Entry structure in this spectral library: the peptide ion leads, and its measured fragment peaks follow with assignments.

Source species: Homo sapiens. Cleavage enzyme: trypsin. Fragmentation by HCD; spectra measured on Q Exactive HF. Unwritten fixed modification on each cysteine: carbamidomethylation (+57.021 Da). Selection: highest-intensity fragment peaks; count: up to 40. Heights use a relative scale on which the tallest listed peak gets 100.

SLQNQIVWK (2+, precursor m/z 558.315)
- 101.071: 26 [imm Q]
- 110.072: 22
- 120.081: 37
- 127.087: 7
- 129.102: 30 [y1-18]
- 130.050: 4
- 130.087: 19 [y1-17]
- 136.076: 23
- 147.077: 4
- 147.113: 25 [y1]
- 155.082: 4
- 159.092: 7 [imm W]
- 161.092: 5
- 171.076: 12
- 173.129: 100 [a2]
- 173.136: 5
- 175.119: 19
- 185.165: 13
- 197.129: 23
- 199.181: 7
- 200.140: 4
- 201.124: 20 [b2]
- 227.175: 6
- 229.118: 6
- 242.150: 5
- 243.109: 15
- 296.197: 12
- 304.218: 5
- 311.135: 5
- 329.183: 5 [b3]
- 333.192: 27 [y2]
- 353.160: 5
- 354.142: 18
- 356.194: 13 [int. LQN]
- 371.168: 5 [int. QNQ]
- 432.261: 13 [y3]
- 439.232: 4
- 467.226: 6
- 787.451: 5 [y6]
- 915.508: 5 [y7]
P(correct): 0.99

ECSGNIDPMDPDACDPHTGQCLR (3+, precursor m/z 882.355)
- 129.066: 17
- 147.077: 8
- 175.119: 12 [y1]
- 185.092: 5 [int. DP-28]
- 201.106: 8
- 213.087: 17 [int. DP]
- 235.119: 10 [int. PH]
- 244.075: 5
- 259.103: 22 [int. SGN]
- 272.070: 18 [b2-18]
- 290.080: 13 [b2]
- 344.128: 33 [int. DPM]
- 359.102: 12 [b3-18]
- 398.113: 4
- 436.214: 8 [y7^2]
- 459.154: 14 [int. DPMD]
- 470.188: 5
- 475.735: 9 [y8-18^2]
- 484.740: 16 [y8^2]
- 485.146: 4
- 530.168: 10 [b5-18]
- 531.148: 7 [b5-17]
- 559.182: 31 [int. PDACD]
- 576.294: 4 [y4]
- 633.317: 18 [y5]
- 643.249: 12 [b6-18]
- 657.787: 9 [y11^2]
- 674.209: 4
- 734.362: 25 [y6]
- 754.825: 4 [y13-18^2]
- 763.828: 45 [y13^2]
- 821.841: 4
- 902.301: 22
- 935.391: 18 [y16^2]
- 951.449: 8 [y8-17]
- 968.474: 100 [y8]
- 1083.497: 4 [y9]
- 1243.528: 4 [y10]
- 1314.565: 4 [y11]
- 1526.640: 12 [y13]
P(correct): 0.99

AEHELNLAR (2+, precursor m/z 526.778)
- 102.056: 6 [imm E]
- 110.072: 100 [imm H]
- 112.087: 4 [imm R-17]
- 120.081: 5
- 129.102: 5
- 136.076: 11
- 147.113: 4
- 155.082: 8
- 156.077: 6
- 158.093: 5 [y1-17]
- 173.092: 15 [a2]
- 175.119: 27 [y1]
- 201.087: 5 [b2]
- 221.104: 7
- 228.135: 4 [int. LN]
- 239.114: 11 [int. EH-28]
- 246.157: 5 [y2]
- 249.098: 17 [int. EH-18]
- 267.109: 24 [int. EH]
- 302.125: 4
- 314.146: 5
- 320.135: 12 [b3-18]
- 338.146: 20 [b3]
- 357.177: 4 [int. ELN]
- 359.241: 4 [y3]
- 362.183: 4
- 378.141: 4
- 408.727: 7
- 426.738: 58 [y7^2]
- 439.194: 3 [a4]
- 444.730: 4
- 467.189: 8 [b4]
- 473.283: 18 [y4]
- 482.255: 3 [y8-18^2]
- 509.261: 3
- 586.368: 53 [y5]
- 697.400: 4 [y6-18]
- 698.389: 3 [y6-17]
- 715.410: 66 [y6]
- 852.471: 17 [y7]
P(correct): 0.99